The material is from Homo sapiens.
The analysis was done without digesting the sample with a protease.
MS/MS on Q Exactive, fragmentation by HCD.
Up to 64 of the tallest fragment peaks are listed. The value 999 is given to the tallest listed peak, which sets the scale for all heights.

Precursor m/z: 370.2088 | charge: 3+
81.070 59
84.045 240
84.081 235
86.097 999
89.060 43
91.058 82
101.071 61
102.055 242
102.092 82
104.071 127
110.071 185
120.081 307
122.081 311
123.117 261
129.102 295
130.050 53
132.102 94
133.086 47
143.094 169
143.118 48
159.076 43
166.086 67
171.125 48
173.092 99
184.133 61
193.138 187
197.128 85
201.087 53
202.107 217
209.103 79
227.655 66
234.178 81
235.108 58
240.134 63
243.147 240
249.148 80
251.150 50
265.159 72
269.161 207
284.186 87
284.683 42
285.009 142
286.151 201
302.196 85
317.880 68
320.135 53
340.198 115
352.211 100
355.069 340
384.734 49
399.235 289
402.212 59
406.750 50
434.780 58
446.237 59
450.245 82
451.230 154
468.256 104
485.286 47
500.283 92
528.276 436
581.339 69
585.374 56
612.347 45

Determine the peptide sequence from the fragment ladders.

The precursor ion (m/z 370.2088, charge 3+) has a neutral mass of 1107.605 Da.

With water plus a proton (19.018) as the starting point, the y ladder from the C-terminus reads:
y1 132.102: +113.084 = L/I
y2 269.161: +137.059 = H
y3 340.198: +71.037 = A
y4 468.256: +128.058 = Q
y5 581.339: +113.083 = L/I
MH+ - last y ion: 527.27 = a gap, left open

The b ladder begins at 1.007 (a proton) and is read from the N-terminus:
b2 286.151: +285.144 = a gap (could be E + R, or V + W, in either order)
b3 399.235: +113.084 = L/I
b4 528.276: +129.041 = E

That gives <gap 285.144>LELQAHL; these steps do not settle the rest. Read L as L or I.

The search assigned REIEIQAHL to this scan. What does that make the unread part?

RE weighs 285.144, for the gap of 285.144.
The peptide's calculated mass is 1107.604 Da.

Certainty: almost certain, 99%
Matched peaks: 132.102 [y1], 269.161 [y2], 340.198 [y3], 468.256 [y4], 581.339 [y5], 286.151 [b2], 399.235 [b3], 528.276 [b4], 251.150 [y2-H2O], 450.245 [y4-H2O], 451.230 [y4-NH3], 500.283 [a4], 84.045 [imm E-H2O], 86.097 [imm L/I], 101.071 [imm Q], 102.055 [imm E], 110.071 [imm H]